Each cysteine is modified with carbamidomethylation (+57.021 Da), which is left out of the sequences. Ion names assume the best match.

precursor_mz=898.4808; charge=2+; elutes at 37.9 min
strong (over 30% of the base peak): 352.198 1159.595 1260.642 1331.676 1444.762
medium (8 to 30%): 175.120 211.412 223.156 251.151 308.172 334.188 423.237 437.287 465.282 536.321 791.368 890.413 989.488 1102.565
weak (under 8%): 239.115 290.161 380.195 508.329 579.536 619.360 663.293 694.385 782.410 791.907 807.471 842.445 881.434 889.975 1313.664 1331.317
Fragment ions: 175.120 y1, 663.293 y5, 890.413 y7, 989.488 y8, 1102.565 y9, 1159.595 y10, 1260.642 y11, 1331.676 y12, 1444.762 y13, 352.198 b3, 465.282 b4, 536.321 b5, 694.385 b7, 807.471 b8, 1313.664 y12-18, 782.410 y14-18^2, 334.188 b3-18, 619.360 b6-18, 437.287 a4, 508.329 a5, 889.975 precursor-17^2, 223.156 HI-28 internal, 239.115 TH internal, 251.151 HI internal, 423.237 THIA internal
Leading candidate: ITHIATGIVVQCQAER, probability 0.99
Modifications: only the fixed ones; Calculated mass: 1794.9411 Da; Explained intensity: 90%; Bond coverage: 9 of 15; Protein's organism: Brucella abortus; Observed mass: 1794.947 Da

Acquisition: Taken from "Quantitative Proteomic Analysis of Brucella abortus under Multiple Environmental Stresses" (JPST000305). This one is from Brucella abortus. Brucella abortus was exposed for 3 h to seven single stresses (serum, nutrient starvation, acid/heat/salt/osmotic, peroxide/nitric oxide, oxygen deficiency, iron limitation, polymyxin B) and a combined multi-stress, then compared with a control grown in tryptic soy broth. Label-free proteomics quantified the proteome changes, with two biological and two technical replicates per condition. Recorded for this sample: strain: 104-M; material: cells. Peptides were produced with trypsin as the protease. Acquired on Q Exactive.